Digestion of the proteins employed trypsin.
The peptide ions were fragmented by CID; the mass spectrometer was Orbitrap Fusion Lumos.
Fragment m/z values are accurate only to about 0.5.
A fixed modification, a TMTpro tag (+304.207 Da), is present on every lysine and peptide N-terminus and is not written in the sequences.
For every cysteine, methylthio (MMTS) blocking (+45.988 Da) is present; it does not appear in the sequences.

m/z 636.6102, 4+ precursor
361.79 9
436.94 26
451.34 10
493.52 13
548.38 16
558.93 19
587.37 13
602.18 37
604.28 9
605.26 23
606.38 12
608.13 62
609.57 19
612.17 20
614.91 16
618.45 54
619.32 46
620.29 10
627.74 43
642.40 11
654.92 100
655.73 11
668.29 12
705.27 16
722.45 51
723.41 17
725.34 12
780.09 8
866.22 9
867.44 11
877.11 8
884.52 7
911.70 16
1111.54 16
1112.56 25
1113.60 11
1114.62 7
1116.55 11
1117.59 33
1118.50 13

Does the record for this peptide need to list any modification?
None.

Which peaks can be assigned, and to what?
451.34 [y1 +K] | 722.45 [y4 +PSS] | 361.79 [y4(2+)] | 654.92 [y7(2+) +PGK] | 780.09 [y9(2+) +CT] | 866.22 [y11(2+) +AT] | 884.52 [b6] | 618.45 [b9(2+) +TCT] | 911.70 [b12(2+) +PGK] | 867.44 [b6-17] | 1116.55 [b8-18] | 558.93 [b8-18(2+)] | 609.57 [b9-18(2+)] | 705.27 [y8(2+) or y4-17] | 723.41 [y4 M+1]

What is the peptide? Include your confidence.
LSNPPATCTPGKPSSK
Posterior probability: 99%
Not ruled out: none

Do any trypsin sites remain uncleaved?
Zero missed sites.